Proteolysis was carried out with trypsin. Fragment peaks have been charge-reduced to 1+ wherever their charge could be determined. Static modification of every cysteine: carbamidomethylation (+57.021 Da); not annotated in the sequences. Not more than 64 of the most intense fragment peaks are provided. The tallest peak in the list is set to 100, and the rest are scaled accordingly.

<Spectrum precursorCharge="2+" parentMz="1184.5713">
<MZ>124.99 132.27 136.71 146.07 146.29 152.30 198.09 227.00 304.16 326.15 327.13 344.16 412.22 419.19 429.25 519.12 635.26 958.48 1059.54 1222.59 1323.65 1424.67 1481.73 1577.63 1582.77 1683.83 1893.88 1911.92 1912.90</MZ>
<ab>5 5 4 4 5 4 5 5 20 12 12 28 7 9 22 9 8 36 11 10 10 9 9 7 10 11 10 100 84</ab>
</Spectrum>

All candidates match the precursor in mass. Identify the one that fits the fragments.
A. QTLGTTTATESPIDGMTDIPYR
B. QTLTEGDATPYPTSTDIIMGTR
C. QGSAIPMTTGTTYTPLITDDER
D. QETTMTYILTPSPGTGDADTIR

Pick C, QGSAIPMTTGTTYTPLITDDER.

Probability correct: 0.99
Ions assigned: y(2) at 304.16, b(4)-H2O at 326.15, b(4)-NH3 at 327.13, b(4) at 344.16, y(3) at 419.19, y(5) at 635.26, y(8) at 958.48, y(9) at 1059.54, y(10) at 1222.59, y(11) at 1323.65, y(12) at 1424.67, y(13) at 1481.73, y(14) at 1582.77, y(15) at 1683.83, y(17)-H2O at 1893.88, y(17) at 1911.92